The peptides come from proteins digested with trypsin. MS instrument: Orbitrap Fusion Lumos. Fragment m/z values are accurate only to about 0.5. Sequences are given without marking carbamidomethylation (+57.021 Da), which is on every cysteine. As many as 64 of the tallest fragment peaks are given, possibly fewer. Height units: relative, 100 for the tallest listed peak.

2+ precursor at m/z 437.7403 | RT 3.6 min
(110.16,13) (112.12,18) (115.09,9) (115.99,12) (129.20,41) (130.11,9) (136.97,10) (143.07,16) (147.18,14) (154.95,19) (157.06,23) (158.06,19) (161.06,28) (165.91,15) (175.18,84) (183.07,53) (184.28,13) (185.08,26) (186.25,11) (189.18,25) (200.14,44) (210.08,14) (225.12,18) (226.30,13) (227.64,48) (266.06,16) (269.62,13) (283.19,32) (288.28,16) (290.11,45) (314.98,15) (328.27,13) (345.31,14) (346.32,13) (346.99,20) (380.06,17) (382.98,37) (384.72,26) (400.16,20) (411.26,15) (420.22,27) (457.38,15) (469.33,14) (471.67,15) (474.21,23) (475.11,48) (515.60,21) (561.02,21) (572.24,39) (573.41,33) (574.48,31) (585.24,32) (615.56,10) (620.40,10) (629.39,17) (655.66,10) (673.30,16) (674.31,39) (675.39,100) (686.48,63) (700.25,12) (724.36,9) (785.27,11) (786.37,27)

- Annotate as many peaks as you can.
  m/z 175.18: y(1) +R
m/z 290.11: y(2) +D
m/z 346.99: y(3) +G
m/z 475.11: y(4) +Q
m/z 675.39: y(6) +TV
m/z 200.14: b(2) +KA
m/z 400.16: b(4) +TV
m/z 585.24: b(6) +QG
m/z 700.25: b(7) +D
m/z 157.06: y(1)-18
m/z 183.07: b(2)-17
m/z 283.19: b(3)-18

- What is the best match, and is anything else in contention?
  KATVQGDR
Confidence: 99%

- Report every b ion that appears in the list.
  b2, b4, b6 and b7.

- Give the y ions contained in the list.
  y1, y2, y3, y4 and y6.

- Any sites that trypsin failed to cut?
  1 missed, following K1.

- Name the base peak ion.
  At m/z 675.39: y(6), corresponding to the last 6 residues (TVQGDR), charge 1+.